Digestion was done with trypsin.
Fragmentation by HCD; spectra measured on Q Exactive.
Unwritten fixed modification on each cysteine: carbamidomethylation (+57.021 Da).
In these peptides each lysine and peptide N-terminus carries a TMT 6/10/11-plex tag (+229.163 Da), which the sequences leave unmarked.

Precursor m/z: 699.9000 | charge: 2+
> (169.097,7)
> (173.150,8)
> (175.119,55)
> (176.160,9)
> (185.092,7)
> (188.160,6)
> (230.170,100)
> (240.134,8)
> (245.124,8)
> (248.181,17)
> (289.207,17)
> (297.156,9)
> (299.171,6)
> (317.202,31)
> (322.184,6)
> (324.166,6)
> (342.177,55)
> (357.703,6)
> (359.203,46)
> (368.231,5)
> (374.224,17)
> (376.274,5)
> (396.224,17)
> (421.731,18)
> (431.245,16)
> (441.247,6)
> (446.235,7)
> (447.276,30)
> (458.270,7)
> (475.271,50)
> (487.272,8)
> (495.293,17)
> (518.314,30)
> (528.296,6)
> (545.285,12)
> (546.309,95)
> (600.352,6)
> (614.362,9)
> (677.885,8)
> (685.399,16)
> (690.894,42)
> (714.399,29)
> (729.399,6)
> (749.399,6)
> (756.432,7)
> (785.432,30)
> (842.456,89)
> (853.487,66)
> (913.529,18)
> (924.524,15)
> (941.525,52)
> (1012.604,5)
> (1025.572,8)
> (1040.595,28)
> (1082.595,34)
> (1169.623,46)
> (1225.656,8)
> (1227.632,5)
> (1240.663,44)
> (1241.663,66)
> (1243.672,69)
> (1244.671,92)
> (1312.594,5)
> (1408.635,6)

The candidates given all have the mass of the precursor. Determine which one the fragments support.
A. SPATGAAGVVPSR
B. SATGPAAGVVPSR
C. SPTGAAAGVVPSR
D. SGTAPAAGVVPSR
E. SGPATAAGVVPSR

Choose D, SGTAPAAGVVPSR.

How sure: almost certain, 99%
Explained peaks: y1 at 175.119, y3 at 359.203, y4 at 458.270, y6 at 614.362, y7 at 685.399, y8 at 756.432, y9 at 853.487, y10 at 924.524, y11 at 1025.572, y12 at 1082.595, b1 at 317.202, b2 at 374.224, b3 at 475.271, b4 at 546.309, b6 at 714.399, b7 at 785.432, b8 at 842.456, b9 at 941.525, b10 at 1040.595, y2-NH3 at 245.124, y3-NH3 at 342.177, y4-NH3 at 441.247, y6-NH3++ at 299.171, b4-H2O at 528.296, a1 at 289.207, a3 at 447.276, a4 at 518.314, a9 at 913.529, a10 at 1012.604, precursor-H2O++ at 690.894, int AP at 169.097, int PS at 185.092, int APA at 240.134, int PAAG at 297.156, int PAAGV at 396.224, int PAAGVV at 495.293, tag ion at 230.170